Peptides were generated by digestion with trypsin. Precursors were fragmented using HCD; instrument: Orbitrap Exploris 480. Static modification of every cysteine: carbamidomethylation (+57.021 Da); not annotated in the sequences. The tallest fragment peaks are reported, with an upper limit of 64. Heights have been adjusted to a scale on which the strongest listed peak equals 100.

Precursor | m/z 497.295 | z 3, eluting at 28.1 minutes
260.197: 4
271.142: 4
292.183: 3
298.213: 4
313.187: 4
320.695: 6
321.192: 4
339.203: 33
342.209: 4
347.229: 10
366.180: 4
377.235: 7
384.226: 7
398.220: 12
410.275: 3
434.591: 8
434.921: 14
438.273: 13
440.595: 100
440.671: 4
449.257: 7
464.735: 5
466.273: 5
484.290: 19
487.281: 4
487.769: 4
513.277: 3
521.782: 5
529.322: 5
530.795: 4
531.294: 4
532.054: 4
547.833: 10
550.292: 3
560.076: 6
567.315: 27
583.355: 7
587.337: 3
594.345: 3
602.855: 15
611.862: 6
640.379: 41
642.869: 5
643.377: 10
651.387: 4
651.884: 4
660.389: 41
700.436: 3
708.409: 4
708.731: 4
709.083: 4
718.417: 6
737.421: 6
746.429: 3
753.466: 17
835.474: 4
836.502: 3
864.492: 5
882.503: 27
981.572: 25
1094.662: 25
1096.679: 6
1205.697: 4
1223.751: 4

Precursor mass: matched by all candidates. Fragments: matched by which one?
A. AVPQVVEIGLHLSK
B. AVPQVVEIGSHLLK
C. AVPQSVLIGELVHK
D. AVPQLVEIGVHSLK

D: AVPQLVEIGVHSLK. How many b and y ions match? 7 for A, 6 for B, 5 for C and 16 for D.

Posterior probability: 99%
Marked peaks: y12+++ = 440.595; y6 = 640.379; y12++ = 660.389; int PQL = 339.203; int PQLVE = 567.315; y8 = 882.503; y9 = 981.572; y10 = 1094.662; y4 = 484.290; y7 = 753.466; y11-H2O++ = 602.855; int VPQL = 438.273; y10++ = 547.833; y3 = 347.229; y7++ = 377.235; y5 = 583.355; b7 = 737.421; y11++ = 611.862; y6++ = 320.695; y8-H2O = 864.492; y4-H2O = 466.273; y12-NH3++ = 651.884; y11-NH3 = 1205.697; y12-H2O++ = 651.387; y2 = 260.197; y5++ = 292.183